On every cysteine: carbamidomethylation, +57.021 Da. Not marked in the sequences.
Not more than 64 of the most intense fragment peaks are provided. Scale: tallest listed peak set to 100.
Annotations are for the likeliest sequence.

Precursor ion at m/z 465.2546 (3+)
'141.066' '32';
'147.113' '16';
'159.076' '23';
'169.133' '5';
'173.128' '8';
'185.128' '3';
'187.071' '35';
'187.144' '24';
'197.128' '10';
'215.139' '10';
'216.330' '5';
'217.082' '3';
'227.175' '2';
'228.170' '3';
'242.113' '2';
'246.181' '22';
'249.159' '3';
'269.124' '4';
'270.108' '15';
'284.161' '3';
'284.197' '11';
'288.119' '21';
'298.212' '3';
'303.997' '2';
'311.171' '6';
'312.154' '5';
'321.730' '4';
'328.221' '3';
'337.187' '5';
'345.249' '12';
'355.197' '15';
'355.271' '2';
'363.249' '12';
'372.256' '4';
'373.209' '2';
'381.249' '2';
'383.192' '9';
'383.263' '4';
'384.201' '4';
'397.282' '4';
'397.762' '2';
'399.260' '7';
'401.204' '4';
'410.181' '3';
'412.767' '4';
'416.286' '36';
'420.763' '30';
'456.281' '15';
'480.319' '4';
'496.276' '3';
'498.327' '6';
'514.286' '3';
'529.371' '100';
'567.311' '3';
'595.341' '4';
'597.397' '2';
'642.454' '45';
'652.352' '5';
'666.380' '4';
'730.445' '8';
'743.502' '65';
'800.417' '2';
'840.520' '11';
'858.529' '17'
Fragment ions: 147.11: y1 +K, 800.42: y7, 384.20: b3 +VHF
Interpretation: VHFPIPQAEIDK - 45%
Likely also present: ADTLLAVVK (2+, m/z 465.29): 187.07: b2, 246.18: y2, 288.12: b3, 345.25: y3, 401.20: b4, 416.29: y4, 514.29: b5, 529.37: y5, 642.45: y6, 743.50: y7, 858.53: y8

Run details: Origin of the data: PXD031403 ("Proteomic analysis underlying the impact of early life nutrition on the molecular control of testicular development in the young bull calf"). Material from Bos taurus was analysed. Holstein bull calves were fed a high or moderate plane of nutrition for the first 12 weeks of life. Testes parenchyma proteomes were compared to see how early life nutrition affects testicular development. The sample: material: testes parenchyma. Protease used: trypsin. Precursors were fragmented using HCD; instrument: Q Exactive.